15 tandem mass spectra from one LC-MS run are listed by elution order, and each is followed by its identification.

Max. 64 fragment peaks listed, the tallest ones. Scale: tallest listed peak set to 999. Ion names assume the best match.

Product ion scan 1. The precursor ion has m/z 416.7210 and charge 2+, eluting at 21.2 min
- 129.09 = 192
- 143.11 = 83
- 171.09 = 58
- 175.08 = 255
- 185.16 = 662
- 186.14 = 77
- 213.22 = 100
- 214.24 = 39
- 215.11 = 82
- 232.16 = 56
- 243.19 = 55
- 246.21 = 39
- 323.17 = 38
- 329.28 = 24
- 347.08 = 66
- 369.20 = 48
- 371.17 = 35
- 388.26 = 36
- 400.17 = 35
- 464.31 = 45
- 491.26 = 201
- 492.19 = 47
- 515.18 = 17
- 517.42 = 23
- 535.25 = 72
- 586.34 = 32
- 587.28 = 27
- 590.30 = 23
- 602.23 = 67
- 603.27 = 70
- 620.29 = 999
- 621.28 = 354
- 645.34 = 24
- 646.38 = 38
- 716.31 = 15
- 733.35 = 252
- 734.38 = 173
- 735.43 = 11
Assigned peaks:
mz,ion
175.08,y1+
185.16,a2+
213.22,b2+
246.21,y4++
371.17,y3-NH3+
388.26,y3+
491.26,y4+
492.19,y4+ isotope
602.23,y5-H2O+
603.27,y5-NH3+
620.29,y5+
621.28,y5+ isotope
716.31,y6-NH3+
733.35,y6+
Candidate sequences:
  VIECNVR [90%]

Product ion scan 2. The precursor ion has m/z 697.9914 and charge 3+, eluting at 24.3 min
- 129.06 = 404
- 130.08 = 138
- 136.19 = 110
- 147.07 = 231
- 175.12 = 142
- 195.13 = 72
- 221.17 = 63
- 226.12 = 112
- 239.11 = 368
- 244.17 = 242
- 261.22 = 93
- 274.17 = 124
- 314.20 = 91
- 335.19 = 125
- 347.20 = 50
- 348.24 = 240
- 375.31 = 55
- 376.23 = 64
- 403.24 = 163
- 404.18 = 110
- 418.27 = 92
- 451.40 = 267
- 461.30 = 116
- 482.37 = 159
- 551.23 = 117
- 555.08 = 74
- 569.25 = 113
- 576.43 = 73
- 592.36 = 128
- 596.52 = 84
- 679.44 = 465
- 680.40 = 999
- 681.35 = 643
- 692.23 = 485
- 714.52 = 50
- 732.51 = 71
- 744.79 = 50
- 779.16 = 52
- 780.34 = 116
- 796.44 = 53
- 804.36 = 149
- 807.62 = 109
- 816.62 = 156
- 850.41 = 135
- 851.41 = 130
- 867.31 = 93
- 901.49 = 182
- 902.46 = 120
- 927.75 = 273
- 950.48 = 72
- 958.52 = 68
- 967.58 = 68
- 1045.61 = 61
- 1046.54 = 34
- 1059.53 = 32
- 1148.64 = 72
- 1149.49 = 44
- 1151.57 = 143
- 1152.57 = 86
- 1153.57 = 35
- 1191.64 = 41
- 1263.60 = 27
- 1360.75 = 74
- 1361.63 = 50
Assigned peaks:
mz,ion
129.06,y1-H2O+
147.07,y1+
221.17,b2-H2O+
239.11,b2+
244.17,y2-NH3+
261.22,y2+
348.24,y3+
376.23,b3+
451.40,y8++
461.30,y4+
596.52,b11++
680.40,y13++
692.23,p-H2O+++
732.51,b6+
744.79,y14++
804.36,y7+
816.62,b15++
901.49,y8+
902.46,y8+ isotope
927.75,y17++
958.52,y9+
1045.61,y10+
1046.54,y10+ isotope
1148.64,y11+
1149.49,y11+ isotope
1191.64,b11+
1263.60,y12+
1360.75,y13+
1361.63,y13+ isotope
Candidate sequences:
  HTHIDKPDCSGPPMDISNK [90%]

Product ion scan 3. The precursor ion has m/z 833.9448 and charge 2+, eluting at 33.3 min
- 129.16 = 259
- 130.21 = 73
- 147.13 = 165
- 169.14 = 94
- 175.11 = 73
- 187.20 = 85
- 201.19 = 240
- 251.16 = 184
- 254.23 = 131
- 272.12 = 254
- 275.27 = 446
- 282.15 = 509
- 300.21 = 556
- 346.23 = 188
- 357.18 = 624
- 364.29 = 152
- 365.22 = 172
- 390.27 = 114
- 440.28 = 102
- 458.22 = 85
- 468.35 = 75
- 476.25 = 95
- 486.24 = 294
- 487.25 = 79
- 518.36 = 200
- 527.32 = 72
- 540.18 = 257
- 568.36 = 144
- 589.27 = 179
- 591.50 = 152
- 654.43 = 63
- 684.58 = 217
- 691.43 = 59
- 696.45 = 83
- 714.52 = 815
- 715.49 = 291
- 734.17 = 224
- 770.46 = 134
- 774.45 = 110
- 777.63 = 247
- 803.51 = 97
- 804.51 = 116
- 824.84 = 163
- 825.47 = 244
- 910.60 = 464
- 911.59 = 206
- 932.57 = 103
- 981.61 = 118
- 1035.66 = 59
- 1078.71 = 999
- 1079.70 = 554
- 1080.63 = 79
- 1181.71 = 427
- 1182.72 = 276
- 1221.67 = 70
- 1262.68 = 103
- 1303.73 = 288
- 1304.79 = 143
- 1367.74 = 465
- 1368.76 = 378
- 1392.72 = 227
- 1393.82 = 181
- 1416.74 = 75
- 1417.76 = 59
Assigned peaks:
mz,ion
129.16,y1-H2O+
147.13,y1+
201.19,b2+
272.12,a3+
275.27,y2+
282.15,b3-H2O+
300.21,b3+
357.18,b4+
390.27,y3+
458.22,a5+
468.35,b5-H2O+
486.24,b5+
487.25,b5+ isotope
518.36,y4+
589.27,b6+
591.50,y11++
684.58,y13++
696.45,y6-H2O+
714.52,y6+
715.49,y6+ isotope
734.17,y14++
777.63,y15++
824.84,p-H2O++
910.60,y8+
911.59,y8+ isotope
981.61,y9+
1078.71,y10+
1079.70,y10+ isotope
1181.71,y11+
1182.72,y11+ isotope
1367.74,y13+
1368.76,y13+ isotope
1392.72,b14+
1393.82,b14+ isotope
Candidate sequences:
  [+42.0106]-ASVGECPAPVPVKDKK [90%]

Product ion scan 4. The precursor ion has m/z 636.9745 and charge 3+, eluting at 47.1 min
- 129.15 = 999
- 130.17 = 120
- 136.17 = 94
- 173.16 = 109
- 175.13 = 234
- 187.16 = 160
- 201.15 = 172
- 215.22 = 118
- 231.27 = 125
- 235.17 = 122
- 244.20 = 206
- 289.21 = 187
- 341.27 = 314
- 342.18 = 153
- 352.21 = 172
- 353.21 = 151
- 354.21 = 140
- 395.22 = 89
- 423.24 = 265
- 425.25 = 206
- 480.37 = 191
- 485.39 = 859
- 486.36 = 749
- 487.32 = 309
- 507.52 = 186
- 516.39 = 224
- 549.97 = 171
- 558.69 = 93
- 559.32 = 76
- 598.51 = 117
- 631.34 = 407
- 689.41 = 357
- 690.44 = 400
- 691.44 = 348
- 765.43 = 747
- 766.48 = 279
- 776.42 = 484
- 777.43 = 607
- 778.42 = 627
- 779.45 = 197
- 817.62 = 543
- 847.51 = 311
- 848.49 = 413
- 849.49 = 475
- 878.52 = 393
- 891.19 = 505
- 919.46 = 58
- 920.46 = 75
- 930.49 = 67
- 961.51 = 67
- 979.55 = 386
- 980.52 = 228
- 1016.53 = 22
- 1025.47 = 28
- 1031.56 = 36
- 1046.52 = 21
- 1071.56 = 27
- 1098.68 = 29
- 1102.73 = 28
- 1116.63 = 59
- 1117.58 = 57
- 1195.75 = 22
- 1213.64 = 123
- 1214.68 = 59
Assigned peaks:
mz,ion
175.13,y1+
480.37,y4+
507.52,b9-H2O++
516.39,b9++
549.97,y10-H2O++
558.69,y10++
598.51,y11-H2O++
631.34,p-H2O+++
765.43,y7+
766.48,y7+ isotope
817.62,y15++ or b15++
878.52,y8+
891.19,y16++
930.49,b8+
961.51,y9-H2O+
979.55,y9+
980.52,y9+ isotope
1031.56,b9+
1098.68,y10-H2O+
1116.63,y10+
1195.75,y11-H2O+
1213.64,y11+
1214.68,y11+ isotope
Candidate sequences:
  KFMADCPHTIGVEFGTR [90%]

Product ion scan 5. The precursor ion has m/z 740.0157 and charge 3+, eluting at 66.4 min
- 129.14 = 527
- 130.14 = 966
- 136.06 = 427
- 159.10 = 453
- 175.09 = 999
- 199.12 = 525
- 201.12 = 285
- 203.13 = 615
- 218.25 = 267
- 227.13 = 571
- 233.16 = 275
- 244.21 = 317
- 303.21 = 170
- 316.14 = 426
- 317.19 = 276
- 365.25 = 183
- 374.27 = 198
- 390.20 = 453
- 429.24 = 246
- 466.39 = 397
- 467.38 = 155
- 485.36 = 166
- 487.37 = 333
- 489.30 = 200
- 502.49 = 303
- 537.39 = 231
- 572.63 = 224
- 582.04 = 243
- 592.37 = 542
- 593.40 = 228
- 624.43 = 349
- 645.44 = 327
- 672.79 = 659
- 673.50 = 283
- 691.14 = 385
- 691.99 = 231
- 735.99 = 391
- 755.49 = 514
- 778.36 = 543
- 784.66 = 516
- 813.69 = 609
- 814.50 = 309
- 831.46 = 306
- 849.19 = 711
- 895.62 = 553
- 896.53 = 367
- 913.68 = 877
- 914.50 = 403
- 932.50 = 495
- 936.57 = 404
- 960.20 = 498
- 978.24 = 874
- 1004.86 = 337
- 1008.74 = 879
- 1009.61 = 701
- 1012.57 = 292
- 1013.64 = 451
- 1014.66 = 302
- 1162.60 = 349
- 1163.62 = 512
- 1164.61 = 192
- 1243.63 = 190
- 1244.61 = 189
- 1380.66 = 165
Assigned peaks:
mz,ion
129.14,y1-H2O+
136.06,imm Y
175.09,a2+
201.12,y2-NH3+
203.13,b2+
218.25,y2+
365.25,y3+
429.24,b4+
466.39,y4+
467.38,y4+ isotope
537.39,y5+
592.37,b5+
593.40,b5+ isotope
624.43,y6+
672.79,y18+++
673.50,b6-H2O+
691.14,y13++
755.49,y7+
895.62,y16++
960.20,y17++
1008.74,y18++
1012.57,y10+
1243.63,y12+
1380.66,y13+
Candidate sequences:
  TTPEYVFHCQSAVMSATFAK [90%]

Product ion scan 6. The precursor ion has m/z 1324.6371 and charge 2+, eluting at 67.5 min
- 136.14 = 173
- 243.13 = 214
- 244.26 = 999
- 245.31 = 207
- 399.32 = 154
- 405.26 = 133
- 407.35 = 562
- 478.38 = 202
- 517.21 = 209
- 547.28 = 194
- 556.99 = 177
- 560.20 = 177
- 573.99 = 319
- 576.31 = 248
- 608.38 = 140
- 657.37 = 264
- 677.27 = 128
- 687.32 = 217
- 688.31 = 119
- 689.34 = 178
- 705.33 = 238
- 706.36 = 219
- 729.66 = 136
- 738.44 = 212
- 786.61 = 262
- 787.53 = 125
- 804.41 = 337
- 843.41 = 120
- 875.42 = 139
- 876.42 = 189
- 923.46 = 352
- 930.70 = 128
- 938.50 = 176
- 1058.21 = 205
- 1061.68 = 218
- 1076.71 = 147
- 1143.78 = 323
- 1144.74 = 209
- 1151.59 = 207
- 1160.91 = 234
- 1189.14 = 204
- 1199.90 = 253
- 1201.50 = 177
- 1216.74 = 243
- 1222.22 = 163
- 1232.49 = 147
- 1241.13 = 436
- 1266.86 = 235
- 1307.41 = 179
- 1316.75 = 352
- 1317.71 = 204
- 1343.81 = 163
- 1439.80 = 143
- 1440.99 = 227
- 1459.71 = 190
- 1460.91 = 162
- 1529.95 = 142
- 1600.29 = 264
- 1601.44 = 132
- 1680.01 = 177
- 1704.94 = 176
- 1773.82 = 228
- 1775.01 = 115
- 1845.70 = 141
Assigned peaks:
mz,ion
136.14,imm Y
244.26,y2+
407.35,y3+
478.38,y4+
517.21,b5-H2O+
677.27,a7+
687.32,b7-H2O+
689.34,y6-NH3+
705.33,b7+
729.66,y14++
786.61,b8-H2O+
804.41,b8+
875.42,b9+
1343.81,y12+
1439.80,y14-H2O+
1773.82,y18+
1775.01,y18+ isotope
Candidate sequences:
  EGGQYGLVAACAAGGQGHAMIVEAYPK [90%]

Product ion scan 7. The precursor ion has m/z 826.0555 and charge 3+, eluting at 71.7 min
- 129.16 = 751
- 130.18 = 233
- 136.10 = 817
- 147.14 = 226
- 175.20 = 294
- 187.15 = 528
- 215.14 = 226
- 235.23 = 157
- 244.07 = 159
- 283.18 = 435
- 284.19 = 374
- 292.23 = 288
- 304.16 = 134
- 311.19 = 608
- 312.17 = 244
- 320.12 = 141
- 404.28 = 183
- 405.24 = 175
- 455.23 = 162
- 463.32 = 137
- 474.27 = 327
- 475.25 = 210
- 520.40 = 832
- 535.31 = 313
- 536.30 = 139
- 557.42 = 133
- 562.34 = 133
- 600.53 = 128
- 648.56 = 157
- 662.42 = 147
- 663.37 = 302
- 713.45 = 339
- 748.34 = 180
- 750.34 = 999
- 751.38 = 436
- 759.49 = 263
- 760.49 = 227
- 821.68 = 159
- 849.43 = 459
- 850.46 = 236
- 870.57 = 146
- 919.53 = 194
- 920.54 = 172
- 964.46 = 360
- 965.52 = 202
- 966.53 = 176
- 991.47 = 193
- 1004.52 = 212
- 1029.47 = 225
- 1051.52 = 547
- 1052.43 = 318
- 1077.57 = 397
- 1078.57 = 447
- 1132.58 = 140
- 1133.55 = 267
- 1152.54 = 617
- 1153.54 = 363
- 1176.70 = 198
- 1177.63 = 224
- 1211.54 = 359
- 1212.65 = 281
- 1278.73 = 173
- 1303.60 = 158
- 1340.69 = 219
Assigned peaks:
mz,ion
136.10,imm Y
175.20,y1+
292.23,b2+
404.28,y3+
455.23,b3+
535.31,y4+
536.30,y4+ isotope
663.37,y5+
713.45,b12++
750.34,y6+
751.38,y6+ isotope
849.43,y7+
850.46,y7+ isotope
964.46,y8+
965.52,y8+ isotope
1051.52,y9+
1052.43,y9+ isotope
1152.54,y10+
1153.54,y10+ isotope
1211.54,b10+
1212.65,b10+ isotope
Candidate sequences:
  YKYPNISCELLTSDVSQMNDR [90%]

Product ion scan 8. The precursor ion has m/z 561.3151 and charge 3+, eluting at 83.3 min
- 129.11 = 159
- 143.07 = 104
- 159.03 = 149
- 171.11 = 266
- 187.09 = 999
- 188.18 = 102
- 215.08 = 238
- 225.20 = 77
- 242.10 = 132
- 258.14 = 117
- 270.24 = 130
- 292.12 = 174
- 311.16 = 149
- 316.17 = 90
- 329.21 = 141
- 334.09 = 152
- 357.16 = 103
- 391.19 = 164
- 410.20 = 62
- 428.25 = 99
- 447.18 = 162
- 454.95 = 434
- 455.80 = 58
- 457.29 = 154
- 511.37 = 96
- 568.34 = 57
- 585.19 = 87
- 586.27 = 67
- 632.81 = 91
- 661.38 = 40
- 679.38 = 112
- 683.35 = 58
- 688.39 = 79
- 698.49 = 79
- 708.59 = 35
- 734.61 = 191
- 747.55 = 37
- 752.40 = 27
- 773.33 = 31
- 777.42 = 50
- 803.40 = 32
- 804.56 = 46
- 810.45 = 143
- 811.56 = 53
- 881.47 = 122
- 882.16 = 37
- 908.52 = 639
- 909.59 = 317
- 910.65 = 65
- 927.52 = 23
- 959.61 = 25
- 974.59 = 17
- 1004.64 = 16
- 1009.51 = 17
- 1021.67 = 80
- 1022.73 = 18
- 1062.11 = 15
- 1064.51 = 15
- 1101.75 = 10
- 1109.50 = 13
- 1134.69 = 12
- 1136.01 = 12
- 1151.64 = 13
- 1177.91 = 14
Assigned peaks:
mz,ion
187.09,a2+
215.08,b2+
391.19,a4+
454.95,y8++
457.29,y4+
511.37,y9++
585.19,y5+
632.81,y11++
661.38,b6+
683.35,y12++
698.49,y6+
734.61,y13++
908.52,y8+
909.59,y8+ isotope
1021.67,y9+
1022.73,y9+ isotope
1134.69,y10+
Candidate sequences:
  DVCTELLPLIKPQGR [90%]

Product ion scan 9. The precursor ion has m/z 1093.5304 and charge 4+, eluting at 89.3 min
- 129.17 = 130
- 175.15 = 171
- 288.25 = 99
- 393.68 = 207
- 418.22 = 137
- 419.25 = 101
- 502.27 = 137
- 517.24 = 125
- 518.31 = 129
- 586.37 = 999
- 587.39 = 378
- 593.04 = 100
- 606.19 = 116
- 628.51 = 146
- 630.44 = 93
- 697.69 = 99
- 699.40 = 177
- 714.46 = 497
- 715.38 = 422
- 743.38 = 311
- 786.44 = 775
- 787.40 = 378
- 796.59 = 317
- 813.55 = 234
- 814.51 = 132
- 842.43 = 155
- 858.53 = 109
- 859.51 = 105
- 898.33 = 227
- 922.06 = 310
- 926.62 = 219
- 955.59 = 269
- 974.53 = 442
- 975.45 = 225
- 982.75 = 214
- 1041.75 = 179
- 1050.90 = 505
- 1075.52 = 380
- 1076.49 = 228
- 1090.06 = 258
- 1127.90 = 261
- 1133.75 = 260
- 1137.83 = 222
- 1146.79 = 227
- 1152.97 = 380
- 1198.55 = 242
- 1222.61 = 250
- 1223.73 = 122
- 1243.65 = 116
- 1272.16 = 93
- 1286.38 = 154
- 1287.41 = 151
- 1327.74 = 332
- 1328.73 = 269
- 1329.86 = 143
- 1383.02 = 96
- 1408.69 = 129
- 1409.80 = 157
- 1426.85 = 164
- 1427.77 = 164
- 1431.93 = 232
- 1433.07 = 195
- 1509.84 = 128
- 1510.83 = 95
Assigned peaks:
mz,ion
175.15,y1+
393.68,y6++
606.19,b10++
786.44,y6+
787.40,y6+ isotope
898.33,b23+++ or y16++
922.06,b24+++
974.53,y8+
975.45,y8+ isotope
1050.90,b28+++
1075.52,y9+
1076.49,y9+ isotope
1137.83,b19++
1222.61,y10+
1223.73,y10+ isotope
1286.38,y34+++
1408.69,y12+
1431.93,y25++ or b25++
1509.84,b13+ or y13+
Candidate sequences:
  KEKERPEISLPSDFEHTIHVGFDAVTGEFTGMPEQWAR [90%]

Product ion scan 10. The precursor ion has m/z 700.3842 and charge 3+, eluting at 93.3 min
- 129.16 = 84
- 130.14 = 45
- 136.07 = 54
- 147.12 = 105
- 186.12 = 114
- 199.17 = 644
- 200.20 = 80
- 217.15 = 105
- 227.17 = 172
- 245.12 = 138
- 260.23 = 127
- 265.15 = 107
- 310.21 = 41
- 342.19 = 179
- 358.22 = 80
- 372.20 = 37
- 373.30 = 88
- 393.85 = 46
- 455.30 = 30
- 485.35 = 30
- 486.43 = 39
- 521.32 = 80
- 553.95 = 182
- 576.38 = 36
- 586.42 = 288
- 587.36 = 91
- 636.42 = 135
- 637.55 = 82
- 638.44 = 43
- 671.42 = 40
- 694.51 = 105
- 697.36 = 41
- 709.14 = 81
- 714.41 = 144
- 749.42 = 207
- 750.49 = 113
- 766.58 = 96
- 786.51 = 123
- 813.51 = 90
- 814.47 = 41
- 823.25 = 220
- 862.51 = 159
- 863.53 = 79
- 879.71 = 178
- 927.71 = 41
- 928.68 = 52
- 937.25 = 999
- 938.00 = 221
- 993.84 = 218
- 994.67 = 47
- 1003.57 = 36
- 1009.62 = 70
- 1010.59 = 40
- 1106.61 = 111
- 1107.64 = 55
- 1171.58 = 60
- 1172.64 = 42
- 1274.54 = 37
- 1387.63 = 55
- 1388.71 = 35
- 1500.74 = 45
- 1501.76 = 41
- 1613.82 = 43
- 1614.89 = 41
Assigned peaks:
mz,ion
129.16,y1-H2O+
147.12,y1+
199.17,a2+
227.17,b2+
260.23,y2+
342.19,b3+
373.30,y3+
455.30,b4+
486.43,y4+
694.51,p-H2O+++
709.14,y12++
766.58,y13++
823.25,y14++
879.71,y15++
937.25,y16++
993.84,y17++
1003.57,y9+
1500.74,b13+
1501.76,b13+ isotope
1613.82,b14+
1614.89,b14+ isotope
Candidate sequences:
  IIDLIDREQGEDCLLLLK [90%]

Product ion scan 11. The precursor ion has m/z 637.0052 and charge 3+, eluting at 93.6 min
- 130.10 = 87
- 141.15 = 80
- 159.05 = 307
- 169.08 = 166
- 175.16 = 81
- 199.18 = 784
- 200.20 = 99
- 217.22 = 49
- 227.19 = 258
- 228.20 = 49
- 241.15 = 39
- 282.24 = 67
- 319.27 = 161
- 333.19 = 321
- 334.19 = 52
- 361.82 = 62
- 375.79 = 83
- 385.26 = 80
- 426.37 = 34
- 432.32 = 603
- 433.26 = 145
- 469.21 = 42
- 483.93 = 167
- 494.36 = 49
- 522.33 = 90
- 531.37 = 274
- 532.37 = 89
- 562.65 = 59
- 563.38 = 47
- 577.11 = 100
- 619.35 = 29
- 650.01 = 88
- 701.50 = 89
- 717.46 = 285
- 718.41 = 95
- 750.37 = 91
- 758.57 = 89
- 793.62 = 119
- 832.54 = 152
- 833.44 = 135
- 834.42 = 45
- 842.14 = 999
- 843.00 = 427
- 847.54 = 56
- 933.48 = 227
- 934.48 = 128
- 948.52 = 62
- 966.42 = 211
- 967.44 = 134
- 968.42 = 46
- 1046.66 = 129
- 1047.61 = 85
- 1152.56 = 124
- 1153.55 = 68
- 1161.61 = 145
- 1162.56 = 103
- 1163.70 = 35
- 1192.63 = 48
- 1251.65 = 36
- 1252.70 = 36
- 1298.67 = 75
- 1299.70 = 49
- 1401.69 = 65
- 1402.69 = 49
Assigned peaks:
mz,ion
159.05,imm W
175.16,y1+
199.18,a2+
227.19,b2+
333.19,y3+
432.32,y4+
433.26,y4+ isotope
531.37,y5+
532.37,y5+ isotope
650.01,y11++
701.50,y12++
717.46,y6+
718.41,y6+ isotope
793.62,y14++
832.54,y7+
842.14,y15++
933.48,y8+
934.48,y8+ isotope
1046.66,y9+
1047.61,y9+ isotope
1161.61,y10+
1162.56,y10+ isotope
1192.63,b11+
1298.67,y11+
1299.70,y11+ isotope
1401.69,y12+
1402.69,y12+ isotope
Candidate sequences:
  ILPALCHDITDWVVGTR [90%]

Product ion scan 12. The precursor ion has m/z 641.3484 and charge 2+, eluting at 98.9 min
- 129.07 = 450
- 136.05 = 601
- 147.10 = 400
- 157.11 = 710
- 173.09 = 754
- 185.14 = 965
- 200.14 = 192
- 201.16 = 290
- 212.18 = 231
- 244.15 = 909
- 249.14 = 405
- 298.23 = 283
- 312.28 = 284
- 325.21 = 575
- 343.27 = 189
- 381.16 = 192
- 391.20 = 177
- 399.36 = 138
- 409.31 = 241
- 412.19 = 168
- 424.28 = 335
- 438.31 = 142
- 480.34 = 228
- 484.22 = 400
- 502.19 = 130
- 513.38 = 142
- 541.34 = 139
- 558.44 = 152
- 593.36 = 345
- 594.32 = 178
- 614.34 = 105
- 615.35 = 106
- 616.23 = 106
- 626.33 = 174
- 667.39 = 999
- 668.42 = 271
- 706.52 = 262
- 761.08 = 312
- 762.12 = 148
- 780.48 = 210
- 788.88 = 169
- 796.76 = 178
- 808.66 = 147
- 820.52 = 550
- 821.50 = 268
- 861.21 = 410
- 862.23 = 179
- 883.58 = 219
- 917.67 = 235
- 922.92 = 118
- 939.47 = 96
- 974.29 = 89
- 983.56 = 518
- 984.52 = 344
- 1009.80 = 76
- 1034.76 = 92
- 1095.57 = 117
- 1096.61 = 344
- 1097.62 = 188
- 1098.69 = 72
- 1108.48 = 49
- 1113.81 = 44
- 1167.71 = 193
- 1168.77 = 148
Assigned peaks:
mz,ion
129.07,y1-H2O+
147.10,y1+
244.15,y2+
312.28,b3+
325.21,y3-H2O+
343.27,y3+
381.16,b4-H2O+
399.36,b4+
438.31,y4-H2O+
484.22,b5-H2O+
502.19,b5+
615.35,b6+
667.39,y6+
668.42,y6+ isotope
780.48,y7+
883.58,y8+
939.47,b9+
Candidate sequences:
  [-17.0265]-QLSSCLPNIVPK [90%]

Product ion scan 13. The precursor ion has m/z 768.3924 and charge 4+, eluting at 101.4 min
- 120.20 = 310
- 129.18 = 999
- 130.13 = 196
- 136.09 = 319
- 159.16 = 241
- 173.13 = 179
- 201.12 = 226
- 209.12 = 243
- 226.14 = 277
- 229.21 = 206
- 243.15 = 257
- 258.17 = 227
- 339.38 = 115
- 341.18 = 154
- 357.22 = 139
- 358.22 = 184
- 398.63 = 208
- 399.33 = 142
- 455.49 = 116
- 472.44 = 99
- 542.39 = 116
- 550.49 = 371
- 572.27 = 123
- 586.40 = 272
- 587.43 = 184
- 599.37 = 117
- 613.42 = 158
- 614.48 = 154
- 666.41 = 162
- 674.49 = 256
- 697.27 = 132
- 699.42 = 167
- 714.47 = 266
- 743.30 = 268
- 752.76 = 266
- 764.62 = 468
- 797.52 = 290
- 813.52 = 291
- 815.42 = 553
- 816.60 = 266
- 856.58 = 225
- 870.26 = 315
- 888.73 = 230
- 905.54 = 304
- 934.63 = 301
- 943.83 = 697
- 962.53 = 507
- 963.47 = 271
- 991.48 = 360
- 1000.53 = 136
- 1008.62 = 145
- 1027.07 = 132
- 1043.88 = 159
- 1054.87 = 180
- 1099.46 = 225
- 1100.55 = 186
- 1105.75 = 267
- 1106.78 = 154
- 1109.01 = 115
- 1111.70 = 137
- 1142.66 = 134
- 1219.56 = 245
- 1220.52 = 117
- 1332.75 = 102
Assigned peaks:
mz,ion
120.20,imm F
136.09,imm Y
226.14,b2-NH3+
243.15,b2+
341.18,b3-NH3+
358.22,b3+
542.39,y4+
550.49,y9++
613.42,y5+
815.42,y7+
816.60,y7+ isotope
870.26,y15++
905.54,y23+++
943.83,y24+++
962.53,y8+ or b8+
1099.46,y9+
1100.55,y9+ isotope
1105.75,y19++
1219.56,y21++
1332.75,b11+
Candidate sequences:
  NKDFQEVTLEKEGQVLLHFAMAYGFR [90%]

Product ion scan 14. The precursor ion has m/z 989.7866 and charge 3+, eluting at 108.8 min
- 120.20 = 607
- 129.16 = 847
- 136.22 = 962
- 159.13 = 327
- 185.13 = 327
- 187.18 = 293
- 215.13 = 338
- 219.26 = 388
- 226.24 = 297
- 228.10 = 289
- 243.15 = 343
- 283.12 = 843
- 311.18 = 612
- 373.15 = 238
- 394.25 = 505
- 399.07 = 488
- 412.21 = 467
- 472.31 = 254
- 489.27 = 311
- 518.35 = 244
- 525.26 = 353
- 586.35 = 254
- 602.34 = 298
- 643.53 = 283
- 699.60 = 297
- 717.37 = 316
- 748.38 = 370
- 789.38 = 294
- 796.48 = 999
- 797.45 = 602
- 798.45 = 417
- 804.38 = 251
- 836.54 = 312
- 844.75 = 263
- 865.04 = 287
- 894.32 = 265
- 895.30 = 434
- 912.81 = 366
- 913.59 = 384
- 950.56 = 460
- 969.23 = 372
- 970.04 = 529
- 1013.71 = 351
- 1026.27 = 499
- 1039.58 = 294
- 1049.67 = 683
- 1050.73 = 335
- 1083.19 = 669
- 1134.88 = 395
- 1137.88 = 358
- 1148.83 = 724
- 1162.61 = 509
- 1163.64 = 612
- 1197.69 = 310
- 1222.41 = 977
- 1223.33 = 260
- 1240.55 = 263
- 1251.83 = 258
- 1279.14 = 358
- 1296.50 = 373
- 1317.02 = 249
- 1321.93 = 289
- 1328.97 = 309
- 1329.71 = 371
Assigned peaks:
mz,ion
120.20,imm F
129.16,y1-H2O+
136.22,imm Y
283.12,a2+
311.18,b2+
412.21,b3+
518.35,y5+
525.26,b4+
717.37,y7+
789.38,y15-H2O++
804.38,y8+
912.81,y17++
969.23,y18++
1026.27,y19++
1083.19,y20++
1148.83,y21++
1222.41,y22++
1240.55,b10-NH3+
1328.97,y24++
Candidate sequences:
  YFTLFMNLLNDCSEVEDESAQTGGRK [90%]

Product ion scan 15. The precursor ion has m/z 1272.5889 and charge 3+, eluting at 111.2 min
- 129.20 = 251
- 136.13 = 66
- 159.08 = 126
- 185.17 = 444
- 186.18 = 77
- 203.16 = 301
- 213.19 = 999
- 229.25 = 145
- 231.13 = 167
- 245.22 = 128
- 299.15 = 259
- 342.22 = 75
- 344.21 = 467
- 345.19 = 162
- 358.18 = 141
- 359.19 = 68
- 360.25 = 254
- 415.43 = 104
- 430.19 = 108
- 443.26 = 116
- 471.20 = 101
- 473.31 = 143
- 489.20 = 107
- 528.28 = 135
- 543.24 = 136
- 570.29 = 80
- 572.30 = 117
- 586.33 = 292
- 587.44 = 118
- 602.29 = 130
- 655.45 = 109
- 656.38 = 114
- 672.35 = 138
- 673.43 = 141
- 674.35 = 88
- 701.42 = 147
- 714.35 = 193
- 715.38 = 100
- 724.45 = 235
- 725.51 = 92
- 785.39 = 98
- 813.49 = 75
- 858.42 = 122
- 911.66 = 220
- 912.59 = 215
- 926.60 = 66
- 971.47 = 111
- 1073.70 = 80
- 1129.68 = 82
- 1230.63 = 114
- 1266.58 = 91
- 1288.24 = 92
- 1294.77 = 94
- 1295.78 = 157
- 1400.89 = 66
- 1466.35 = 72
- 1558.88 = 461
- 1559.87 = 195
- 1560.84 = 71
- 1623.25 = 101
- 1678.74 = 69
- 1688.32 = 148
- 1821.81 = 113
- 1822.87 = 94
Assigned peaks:
mz,ion
136.13,imm Y
159.08,imm W
185.17,a2+
213.19,b2+
344.21,b3+
443.26,b4+
528.28,y4+
572.30,b5+
673.43,a6+
701.42,b6+
724.45,y6+
725.51,y6+ isotope
858.42,y21+++
911.66,y15++
1129.68,y19++ or y9+
1230.63,y10+
1400.89,y23++
1466.35,y24++
1821.81,y15+
1822.87,y15+ isotope
Candidate sequences:
  VLMVEEPSMNLEWLYGCPPPYHTFEEPVYMKS [90%]

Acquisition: The material is from Homo sapiens. The digestion used trypsin. These are HCD spectra acquired on Orbitrap Fusion. The fragment scans are low resolution (about ±0.5 m/z).